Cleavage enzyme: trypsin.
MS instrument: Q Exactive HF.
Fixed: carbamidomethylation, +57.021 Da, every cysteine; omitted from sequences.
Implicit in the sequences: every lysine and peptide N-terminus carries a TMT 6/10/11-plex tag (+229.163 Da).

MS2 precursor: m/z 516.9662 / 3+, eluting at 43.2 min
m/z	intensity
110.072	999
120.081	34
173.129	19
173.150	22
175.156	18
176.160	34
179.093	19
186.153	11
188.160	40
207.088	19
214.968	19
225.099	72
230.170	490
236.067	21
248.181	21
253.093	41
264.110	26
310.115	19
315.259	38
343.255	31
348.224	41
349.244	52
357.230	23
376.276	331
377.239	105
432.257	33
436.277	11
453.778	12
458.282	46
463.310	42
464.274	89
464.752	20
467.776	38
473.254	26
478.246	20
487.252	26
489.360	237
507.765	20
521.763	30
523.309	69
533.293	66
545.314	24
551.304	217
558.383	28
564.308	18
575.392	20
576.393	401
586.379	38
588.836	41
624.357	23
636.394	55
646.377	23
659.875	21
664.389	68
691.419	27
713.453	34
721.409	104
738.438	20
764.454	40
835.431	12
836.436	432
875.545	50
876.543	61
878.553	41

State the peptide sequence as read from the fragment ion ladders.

A neutral mass of 1547.877 Da follows from the precursor at m/z 516.9662 with charge 3+.

With water plus a proton (19.018) as the starting point, the y ladder from the C-terminus reads:
y1 376.276: +357.258 = K(+229.16)
y2 489.360: +113.084 = L/I
y3 576.393: +87.033 = S
y4 713.453: +137.060 = H
Remainder from the last y ion to MH+: 835.43 = unidentified residues

From the N-terminus, the b series, with one proton (1.007) as its origin:
b1 377.239: +376.232 = F with the terminal +229.16
b2 464.274: +87.035 = S
b3 551.304: +87.030 = S
b4 664.389: +113.085 = L/I
b5 721.409: +57.020 = G
b6 836.436: +115.027 = D

The sequence assigned to this spectrum is FSSLGDHSLK, and its computed mass is 1547.871 Da. Caveat: nothing in these steps tells L from I.

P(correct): 0.99
Interpreted peaks: y1 376.276; y2 489.360; y3 576.393; y4 713.453; y4²⁺ 357.230; b1 377.239; b2 464.274; b3 551.304; b4 664.389; b5 721.409; b6 836.436; b7²⁺ 487.252; y3-H2O 558.383; y4-H2O²⁺ 348.224; b3-H2O 533.293; b4-H2O 646.377; b7-H2O²⁺ 478.246; b8-H2O²⁺ 521.763; a1 349.244; a2 436.277; a3 523.309; a4 636.394; int HS-H2O 207.088; int HS 225.099; int DH 253.093; int GDH 310.115; immonium H 110.072; immonium F 120.081; intact tag 230.170